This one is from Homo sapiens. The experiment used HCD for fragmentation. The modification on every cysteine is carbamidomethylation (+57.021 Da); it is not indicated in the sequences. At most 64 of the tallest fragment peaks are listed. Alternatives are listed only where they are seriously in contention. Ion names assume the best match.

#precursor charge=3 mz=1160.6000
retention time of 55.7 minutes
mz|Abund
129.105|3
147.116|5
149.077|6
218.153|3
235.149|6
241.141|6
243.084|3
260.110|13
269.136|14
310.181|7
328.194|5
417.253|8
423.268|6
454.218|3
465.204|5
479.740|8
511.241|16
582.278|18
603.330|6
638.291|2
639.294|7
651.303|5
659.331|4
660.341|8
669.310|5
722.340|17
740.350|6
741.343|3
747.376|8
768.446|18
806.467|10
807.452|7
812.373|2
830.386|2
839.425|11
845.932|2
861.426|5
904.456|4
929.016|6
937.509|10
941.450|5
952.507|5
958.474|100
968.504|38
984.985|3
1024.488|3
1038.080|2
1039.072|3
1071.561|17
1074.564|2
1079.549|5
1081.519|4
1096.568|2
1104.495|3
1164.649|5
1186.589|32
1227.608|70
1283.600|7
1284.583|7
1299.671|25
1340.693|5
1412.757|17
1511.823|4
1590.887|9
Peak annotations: 147.116 = y1 +K | 218.153 = y2 +A | 417.253 = y4 +AQ | 660.341 = y7 +GGE | 747.376 = y8 +S | 861.426 = y9 +N | 958.474 = y10 +P | 479.740 = y10^2+ | 1071.561 = y11 +L | 1186.589 = y12 +D | 1299.671 = y13 +L | 1412.757 = y14 +L | 1511.823 = y15 +V | 129.105 = y1-H2O | 941.450 = y10-NH3
Match: [Carbamyl]-TGGASGLGLATAERLVGQGASAVLLDLPNSGGEAQAK [90%]
Modifications: carbamylation on the N-terminus
Elemental formula: C146H247N45O53
Intensity explained: 38%
From protein: 3-hydroxyacyl-CoA dehydrogenase type-2 (HSD17B10, Q99714)
Position in protein: 16-52
Protein's organism: Homo sapiens
Order taken from the database: T1-A22, G31-E33, A34-Q35